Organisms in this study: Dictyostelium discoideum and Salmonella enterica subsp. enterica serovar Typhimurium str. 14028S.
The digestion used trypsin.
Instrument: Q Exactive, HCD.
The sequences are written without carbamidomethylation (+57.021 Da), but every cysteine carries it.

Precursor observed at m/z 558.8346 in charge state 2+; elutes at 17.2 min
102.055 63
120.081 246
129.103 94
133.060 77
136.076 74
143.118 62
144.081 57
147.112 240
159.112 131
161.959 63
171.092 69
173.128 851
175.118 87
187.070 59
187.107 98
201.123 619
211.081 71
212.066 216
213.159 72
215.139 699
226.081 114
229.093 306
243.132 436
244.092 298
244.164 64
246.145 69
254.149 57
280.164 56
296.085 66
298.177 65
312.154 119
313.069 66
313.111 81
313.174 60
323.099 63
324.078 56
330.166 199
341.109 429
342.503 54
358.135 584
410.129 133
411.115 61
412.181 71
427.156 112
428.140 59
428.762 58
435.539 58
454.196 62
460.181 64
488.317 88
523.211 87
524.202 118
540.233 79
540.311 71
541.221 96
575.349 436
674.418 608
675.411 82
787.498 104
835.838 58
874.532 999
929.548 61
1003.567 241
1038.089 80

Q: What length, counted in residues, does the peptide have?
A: Number of residues: 10.

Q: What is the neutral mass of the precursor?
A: Neutral mass = 2 × (m/z − 1.00728) = 1115.655 Da.

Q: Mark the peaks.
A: y1 175.118, y4 488.317, y5 575.349, y6 674.418, y7 787.498, y8 874.532, y9 1003.567, b2 243.132, b3 330.166, y8-H2O^2 428.762, b3-H2O 312.154, a2 215.139, imm E 102.055

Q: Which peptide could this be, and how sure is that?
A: IESIVSSLLR
P(correct): 0.99
Alternative assignments: none found

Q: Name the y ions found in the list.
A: y1, y4, y5, y6, y7, y8 and y9.